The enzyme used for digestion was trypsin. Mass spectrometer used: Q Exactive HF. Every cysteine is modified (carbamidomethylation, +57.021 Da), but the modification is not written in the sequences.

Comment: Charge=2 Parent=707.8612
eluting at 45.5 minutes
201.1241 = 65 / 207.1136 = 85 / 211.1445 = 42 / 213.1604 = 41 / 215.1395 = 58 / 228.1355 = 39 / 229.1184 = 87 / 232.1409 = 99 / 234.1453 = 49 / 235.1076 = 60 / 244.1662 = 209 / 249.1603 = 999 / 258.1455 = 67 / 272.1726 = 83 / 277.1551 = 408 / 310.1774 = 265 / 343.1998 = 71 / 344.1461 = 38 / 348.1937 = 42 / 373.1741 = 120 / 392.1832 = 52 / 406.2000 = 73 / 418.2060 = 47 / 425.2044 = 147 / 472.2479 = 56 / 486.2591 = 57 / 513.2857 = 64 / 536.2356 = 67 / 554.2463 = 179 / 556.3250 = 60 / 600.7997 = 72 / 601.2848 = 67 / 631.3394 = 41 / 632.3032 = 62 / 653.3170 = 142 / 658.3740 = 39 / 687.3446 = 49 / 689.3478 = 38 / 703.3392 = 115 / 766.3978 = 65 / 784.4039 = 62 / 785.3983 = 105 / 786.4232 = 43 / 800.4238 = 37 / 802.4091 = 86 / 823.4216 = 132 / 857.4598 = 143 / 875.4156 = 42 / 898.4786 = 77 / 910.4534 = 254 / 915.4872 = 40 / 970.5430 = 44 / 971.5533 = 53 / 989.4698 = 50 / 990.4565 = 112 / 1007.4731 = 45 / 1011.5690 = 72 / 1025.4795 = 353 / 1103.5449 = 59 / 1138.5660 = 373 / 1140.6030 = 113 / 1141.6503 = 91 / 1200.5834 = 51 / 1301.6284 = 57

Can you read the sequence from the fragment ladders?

Since the precursor at m/z 707.8612 has charge 2+, its neutral mass is 1413.708 Da.

y series from the C-terminal end, starting value H2O + H+ (19.018):
y2 310.1774: +291.1596 = a gap, perhaps K + Y
y3 425.2044: +115.0270 = D
y4 554.2463: +129.0419 = E
y5 653.3170: +99.0707 = V
y6 766.3978: +113.0808 = L/I
y7 823.4216: +57.0238 = G
y8 910.4534: +87.0318 = S
y9 1025.4795: +115.0261 = D
y10 1138.5660: +113.0865 = L/I
y11 1301.6284: +163.0624 = Y
Beyond the last y ion, up to the whole peptide (MH+): 113.09 = L/I

Putting the steps together: LYLDSGLVED[291.1596]. This is not a full sequence. Each L may be isoleucine.

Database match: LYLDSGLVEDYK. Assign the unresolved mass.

The gap of 291.1596 is YK, calculated 291.158.
Whole peptide: calculated 1413.703 Da, measured 1413.708.

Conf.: very high
Peaks accounted for: 310.1774 y(2); 425.2044 y(3); 554.2463 y(4); 653.3170 y(5); 766.3978 y(6); 823.4216 y(7); 910.4534 y(8); 1025.4795 y(9); 1138.5660 y(10); 1301.6284 y(11); 277.1551 b(2); 536.2356 y(4)-H2O; 1007.4731 y(9)-H2O; 249.1603 a(2); 201.1241 internal-LD-CO; 213.1604 internal-LV; 229.1184 internal-LD; 258.1455 internal-SGL; 344.1461 internal-VED; 373.1741 internal-LDSG; 392.1832 internal-YLD